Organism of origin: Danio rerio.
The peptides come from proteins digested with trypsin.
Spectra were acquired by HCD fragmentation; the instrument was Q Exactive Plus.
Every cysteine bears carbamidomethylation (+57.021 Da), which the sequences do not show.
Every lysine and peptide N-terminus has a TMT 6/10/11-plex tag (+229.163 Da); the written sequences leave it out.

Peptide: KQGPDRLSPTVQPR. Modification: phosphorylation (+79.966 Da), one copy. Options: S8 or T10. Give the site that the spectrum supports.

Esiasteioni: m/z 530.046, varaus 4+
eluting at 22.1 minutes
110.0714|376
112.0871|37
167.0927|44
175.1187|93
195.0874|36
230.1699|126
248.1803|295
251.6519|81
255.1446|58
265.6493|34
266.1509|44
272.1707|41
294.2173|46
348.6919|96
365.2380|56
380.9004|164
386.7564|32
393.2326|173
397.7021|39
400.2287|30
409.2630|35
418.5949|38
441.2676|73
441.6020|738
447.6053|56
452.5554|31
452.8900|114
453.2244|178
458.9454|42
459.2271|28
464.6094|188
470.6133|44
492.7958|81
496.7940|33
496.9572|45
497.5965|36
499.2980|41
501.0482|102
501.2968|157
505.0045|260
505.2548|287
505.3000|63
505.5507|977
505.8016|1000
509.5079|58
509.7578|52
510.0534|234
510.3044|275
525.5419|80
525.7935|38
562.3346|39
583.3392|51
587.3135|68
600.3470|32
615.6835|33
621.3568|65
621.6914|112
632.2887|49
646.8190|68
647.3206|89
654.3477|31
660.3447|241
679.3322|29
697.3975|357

The modification is assigned to S8: KQGPDRLS(+79.97)PTVQPR. Looking at y5 at 600.3470 and y6 at 697.3975, the match is with S8, not with T10.

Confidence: 99%
Explained peaks:
112.0871 R-NH3 immonium
175.1187 y1
230.1699 cleaved tag
255.1446 y2-NH3
272.1707 y2
294.2173 b1(2+)
380.9004 b6(3+)
386.7564 b3(2+)
400.2287 y3
418.5949 b7(3+)
492.7958 b5(2+)
499.2980 y4
505.5507 precursor-H3PO4(4+)
505.8016 precursor-H3PO4(4+) M+1
525.5419 precursor-H2O(4+)
525.7935 precursor-NH3(4+)
562.3346 b6-NH3(2+)
600.3470 y5
697.3975 y6